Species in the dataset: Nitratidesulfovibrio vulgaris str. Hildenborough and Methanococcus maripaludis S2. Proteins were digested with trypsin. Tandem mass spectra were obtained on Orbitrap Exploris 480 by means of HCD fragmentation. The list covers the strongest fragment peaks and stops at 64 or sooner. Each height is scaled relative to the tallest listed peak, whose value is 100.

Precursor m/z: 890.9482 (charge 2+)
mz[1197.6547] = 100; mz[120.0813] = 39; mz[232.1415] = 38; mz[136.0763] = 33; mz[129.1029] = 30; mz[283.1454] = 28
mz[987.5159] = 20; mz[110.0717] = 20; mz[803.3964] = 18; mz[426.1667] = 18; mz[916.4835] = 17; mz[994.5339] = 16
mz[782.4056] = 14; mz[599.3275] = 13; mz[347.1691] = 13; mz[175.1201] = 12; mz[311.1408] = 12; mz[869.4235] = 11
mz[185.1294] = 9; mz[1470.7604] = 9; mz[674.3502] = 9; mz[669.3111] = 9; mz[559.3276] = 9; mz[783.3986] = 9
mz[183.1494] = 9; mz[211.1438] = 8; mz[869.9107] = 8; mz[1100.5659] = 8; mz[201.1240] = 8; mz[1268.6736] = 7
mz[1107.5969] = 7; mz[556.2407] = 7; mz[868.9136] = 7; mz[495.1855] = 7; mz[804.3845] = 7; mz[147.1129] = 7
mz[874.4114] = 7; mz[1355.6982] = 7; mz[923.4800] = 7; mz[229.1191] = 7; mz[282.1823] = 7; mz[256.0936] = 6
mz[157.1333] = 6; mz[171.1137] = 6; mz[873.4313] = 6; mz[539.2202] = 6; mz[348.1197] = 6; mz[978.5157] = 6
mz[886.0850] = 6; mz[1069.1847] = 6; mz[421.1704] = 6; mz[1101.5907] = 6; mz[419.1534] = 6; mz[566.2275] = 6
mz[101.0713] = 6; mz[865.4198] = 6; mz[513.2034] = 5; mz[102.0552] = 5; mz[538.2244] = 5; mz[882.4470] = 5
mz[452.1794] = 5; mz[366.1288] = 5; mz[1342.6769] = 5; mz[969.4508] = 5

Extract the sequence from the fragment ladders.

Precursor: m/z 890.9482; charge: 2+; neutral mass: 1779.882 Da.

Reading the y ions from the C-terminus, with water plus a proton (19.018) as the start:
y1 175.1201: +156.1023 = R
y2 232.1415: +57.0214 = G
y3 347.1691: +115.0276 = tentatively D
y5 559.3276: +212.1585 = possibly L/I + V
y6 674.3502: +115.0226 = D
y7 803.3964: +129.0462 = E
y8 916.4835: +113.0871 = L/I
y9 987.5159: +71.0324 = A
y11 1197.6547: +210.1388 = possibly L/I + P
y12 1268.6736: +71.0189 = A
y13 1355.6982: +87.0246 = S
Step from the last y ion to MH+: 425.19 = a gap, not read here

b ladder, read from the N-terminal end, beginning with a proton (1.007):
b2 311.1408: +310.1335 = possibly F + Y
b3 426.1667: +115.0259 = D
b4 513.2034: +87.0367 = S
b 865.4198: +352.2164 = a gap, not read here
b 978.5157: +113.0959 = L/I

Combined: [gap 310.1335]DSA[gap 210.1388]ALED[gap 212.1585][gap 115.0276]GR. These steps give only the mass of each gap. Each L may be isoleucine.

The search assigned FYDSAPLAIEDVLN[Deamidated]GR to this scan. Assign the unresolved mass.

- FY: calculated 310.132, observed 310.1335
- PL: calculated 210.137, observed 210.1388
- VL: calculated 212.152, observed 212.1585
- N[Deamidated]: calculated 115.027, observed 115.0276
The whole peptide comes to 1779.868 Da, against 1779.882 measured.

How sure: 99%
Ions assigned:
- 1197.65: y(11)
- 120.08: Imm-F
- 232.14: y(2)
- 136.08: Imm-Y
- 283.15: a(2)
- 987.52: y(9)
- 803.40: y(7)
- 426.17: b(3)
- 916.48: y(8)
- 599.33: y(11)^2+
- 347.17: y(3)
- 175.12: y(1)
- 311.14: b(2)
- 185.13: LA internal
- 1470.76: y(14)
- 674.35: y(6)
- 559.33: y(5)
- 183.15: PL-CO internal
- 211.14: PL internal
- 201.12: LN[Deamidated]-CO internal
- 1268.67: y(12)
- 495.19: b(4)-H2O
- 1355.70: y(13)
- 229.12: LN[Deamidated] internal
- 282.18: APL internal
- 157.13: LA-CO internal
- 348.12: YDS-H2O internal
- 978.52: b(9)
- 566.23: b(5)-H2O
- 865.42: b(8)
- 513.20: b(4)
- 102.06: Imm-E
- 882.45: prec-NH3^2+
- 366.13: YDS internal